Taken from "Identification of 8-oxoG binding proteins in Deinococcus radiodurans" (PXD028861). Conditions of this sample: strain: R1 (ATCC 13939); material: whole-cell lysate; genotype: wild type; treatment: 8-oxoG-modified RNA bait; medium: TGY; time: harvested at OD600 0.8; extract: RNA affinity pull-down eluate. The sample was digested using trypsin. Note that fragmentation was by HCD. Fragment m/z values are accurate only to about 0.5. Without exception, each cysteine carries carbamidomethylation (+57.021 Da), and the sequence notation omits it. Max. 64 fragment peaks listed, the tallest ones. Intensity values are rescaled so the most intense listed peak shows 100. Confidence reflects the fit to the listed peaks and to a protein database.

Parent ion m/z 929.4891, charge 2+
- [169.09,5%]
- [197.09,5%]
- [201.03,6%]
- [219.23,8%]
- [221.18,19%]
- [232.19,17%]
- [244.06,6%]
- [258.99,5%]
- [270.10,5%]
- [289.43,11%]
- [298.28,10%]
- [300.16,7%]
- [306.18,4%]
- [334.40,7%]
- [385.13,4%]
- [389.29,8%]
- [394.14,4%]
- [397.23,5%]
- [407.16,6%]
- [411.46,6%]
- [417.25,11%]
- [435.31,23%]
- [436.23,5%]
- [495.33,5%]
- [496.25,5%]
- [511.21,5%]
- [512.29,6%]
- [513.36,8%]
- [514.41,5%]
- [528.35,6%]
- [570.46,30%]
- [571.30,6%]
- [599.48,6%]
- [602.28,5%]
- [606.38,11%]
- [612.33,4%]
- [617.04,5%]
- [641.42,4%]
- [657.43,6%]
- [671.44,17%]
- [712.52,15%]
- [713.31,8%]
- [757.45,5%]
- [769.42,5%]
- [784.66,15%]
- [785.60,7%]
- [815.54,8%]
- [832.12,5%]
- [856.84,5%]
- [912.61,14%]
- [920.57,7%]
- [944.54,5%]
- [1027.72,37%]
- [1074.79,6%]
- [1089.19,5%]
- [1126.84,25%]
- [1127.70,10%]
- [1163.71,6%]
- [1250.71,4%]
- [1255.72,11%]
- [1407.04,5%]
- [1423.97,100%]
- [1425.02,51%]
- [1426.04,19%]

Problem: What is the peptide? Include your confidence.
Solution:
1) YGLTPAEVDQLTGPALGR	high

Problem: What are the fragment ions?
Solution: 1423.97 y14 | 1425.02 y14 13C | 1027.72 y10 | 570.46 y6 | 1126.84 y11 | 435.31 b4 | 221.18 b2 | 232.19 y2 | 671.44 y7 | 784.66 y8 | 712.52 y14^2 | 912.61 y9 | 417.25 b4-H2O | 1255.72 y12 | 1127.70 y11 13C | 513.36 y5 | 334.40 b3 | 785.60 y8 13C | 920.57 precursor-H2O^2 | 571.30 y6 13C | 436.23 b4 13C | 495.33 y5-H2O | 306.18 a3

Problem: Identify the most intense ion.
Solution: Ion: y14. m/z: 1423.97. Corresponds to the last 14 residues (PAEVDQLTGPALGR), charge 1+.

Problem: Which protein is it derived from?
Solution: Probable 3-hydroxyacyl-CoA dehydrogenase (DR_2477, P83589), residues 212 to 229.

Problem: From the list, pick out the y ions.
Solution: y2, y5, y6, y7, y8, y9, y10, y11, y12 and y14.